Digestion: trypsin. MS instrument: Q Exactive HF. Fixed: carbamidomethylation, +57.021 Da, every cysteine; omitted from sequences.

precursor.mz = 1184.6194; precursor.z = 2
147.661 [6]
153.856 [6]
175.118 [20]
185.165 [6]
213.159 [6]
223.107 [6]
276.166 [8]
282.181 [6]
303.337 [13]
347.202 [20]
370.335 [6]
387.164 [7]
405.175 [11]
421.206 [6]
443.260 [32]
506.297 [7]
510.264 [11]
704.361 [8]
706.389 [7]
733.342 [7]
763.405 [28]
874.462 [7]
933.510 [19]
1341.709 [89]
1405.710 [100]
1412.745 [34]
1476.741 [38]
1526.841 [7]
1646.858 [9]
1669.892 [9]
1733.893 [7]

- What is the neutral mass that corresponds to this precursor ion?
  Applying (m/z − 1.00728) × 2 yields 2367.224 Da.

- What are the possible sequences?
  IVSYATSGLAPEVM[+15.9949]GLGPVYATR
How sure: 99%

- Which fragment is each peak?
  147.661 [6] ?
153.856 [6] ?
175.118 [20] y(1)
185.165 [6] a(2)
213.159 [6] b(2)
223.107 [6] ?
276.166 [8] y(2)
282.181 [6] b(3)-18
303.337 [13] ?
347.202 [20] y(3)
370.335 [6] ?
387.164 [7] ?
405.175 [11] ?
421.206 [6] VSYA internal
443.260 [32] ?
506.297 [7] ?
510.264 [11] y(4)
704.361 [8] b(7)-18
706.389 [7] y(6)
733.342 [7] ?
763.405 [28] y(7)
874.462 [7] b(9)-18
933.510 [19] y(9)
1341.709 [89] y(13)-64
1405.710 [100] y(13)
1412.745 [34] y(14)-64
1476.741 [38] y(14)
1526.841 [7] ?
1646.858 [9] y(16)
1669.892 [9] y(17)-64
1733.893 [7] y(17)

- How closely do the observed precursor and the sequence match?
  We calculate m/z 1184.6145, so the error is +4.1 ppm.

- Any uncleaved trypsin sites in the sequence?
  Zero.